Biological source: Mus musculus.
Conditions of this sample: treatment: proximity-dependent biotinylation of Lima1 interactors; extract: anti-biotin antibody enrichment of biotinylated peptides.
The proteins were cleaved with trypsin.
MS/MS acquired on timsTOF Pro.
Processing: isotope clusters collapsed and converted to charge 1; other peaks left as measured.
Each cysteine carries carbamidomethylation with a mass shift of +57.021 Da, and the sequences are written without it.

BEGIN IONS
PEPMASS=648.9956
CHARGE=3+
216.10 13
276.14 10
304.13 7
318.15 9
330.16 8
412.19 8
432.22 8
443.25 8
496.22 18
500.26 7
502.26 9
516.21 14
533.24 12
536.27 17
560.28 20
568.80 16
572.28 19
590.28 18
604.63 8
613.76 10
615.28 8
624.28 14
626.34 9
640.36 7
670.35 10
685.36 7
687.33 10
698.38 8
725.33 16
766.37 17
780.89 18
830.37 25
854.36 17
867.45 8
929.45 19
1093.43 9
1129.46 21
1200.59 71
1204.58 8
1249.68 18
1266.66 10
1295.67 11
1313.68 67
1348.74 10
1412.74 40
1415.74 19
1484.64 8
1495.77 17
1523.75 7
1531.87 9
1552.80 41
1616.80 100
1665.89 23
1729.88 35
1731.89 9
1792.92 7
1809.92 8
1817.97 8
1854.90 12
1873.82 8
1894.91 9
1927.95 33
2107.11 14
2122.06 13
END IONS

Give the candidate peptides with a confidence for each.
TNLGM(+15.99)VLGTLVM(+15.99)FHHSR
Reliability: 0.99

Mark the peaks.
216.10 b2
304.13 GM(+15.99)V internal
318.15 LGM(+15.99) internal
516.21 b5-NH3
533.24 b5
536.27 y4
572.28 y9++
615.28 b6-NH3
766.37 y6-CH4SO
830.37 y6
929.45 y7
1200.59 y10
1249.68 y11-CH4SO
1295.67 y11-H2O
1313.68 y11
1348.74 y12-CH4SO
1412.74 y12
1495.77 y13-CH4SO
1552.80 y14-CH4SO
1616.80 y14
1665.89 y15-CH4SO
1729.88 y15

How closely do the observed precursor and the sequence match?
Error -3.1 ppm vs. calculated m/z 648.9976.

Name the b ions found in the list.
b2 and b5.